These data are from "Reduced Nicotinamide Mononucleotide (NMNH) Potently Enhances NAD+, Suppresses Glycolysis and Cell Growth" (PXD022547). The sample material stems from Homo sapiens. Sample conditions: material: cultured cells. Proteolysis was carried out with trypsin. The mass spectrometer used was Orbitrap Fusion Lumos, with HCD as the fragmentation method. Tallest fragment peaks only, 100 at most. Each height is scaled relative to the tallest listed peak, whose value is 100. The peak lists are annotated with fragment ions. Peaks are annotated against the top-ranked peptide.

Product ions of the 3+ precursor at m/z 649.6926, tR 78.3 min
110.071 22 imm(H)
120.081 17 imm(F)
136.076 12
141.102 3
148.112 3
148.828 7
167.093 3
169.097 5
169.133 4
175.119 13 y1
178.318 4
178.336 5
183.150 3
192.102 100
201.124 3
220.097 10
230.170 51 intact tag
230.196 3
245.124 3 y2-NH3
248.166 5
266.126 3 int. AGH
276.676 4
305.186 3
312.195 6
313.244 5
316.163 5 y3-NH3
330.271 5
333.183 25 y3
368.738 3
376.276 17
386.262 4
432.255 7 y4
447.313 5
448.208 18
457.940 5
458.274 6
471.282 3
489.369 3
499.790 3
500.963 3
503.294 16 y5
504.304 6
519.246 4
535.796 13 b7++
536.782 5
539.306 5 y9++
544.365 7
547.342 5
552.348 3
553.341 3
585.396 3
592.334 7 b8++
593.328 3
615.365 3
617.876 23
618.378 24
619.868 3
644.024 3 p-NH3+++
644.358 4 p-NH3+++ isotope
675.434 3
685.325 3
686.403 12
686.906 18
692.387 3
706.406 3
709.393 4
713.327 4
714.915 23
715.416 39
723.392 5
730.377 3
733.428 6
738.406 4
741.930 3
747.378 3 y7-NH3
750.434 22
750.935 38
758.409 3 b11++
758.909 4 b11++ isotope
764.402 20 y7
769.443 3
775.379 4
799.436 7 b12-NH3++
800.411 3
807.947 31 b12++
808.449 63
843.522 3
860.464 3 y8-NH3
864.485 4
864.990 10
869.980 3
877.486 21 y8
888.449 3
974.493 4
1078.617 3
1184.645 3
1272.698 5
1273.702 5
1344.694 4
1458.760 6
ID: [TMT6plex]-FLDAGHK[Lactyl]LNFAVASR (confidence 0.70)
Observed mass: 1946.056 Da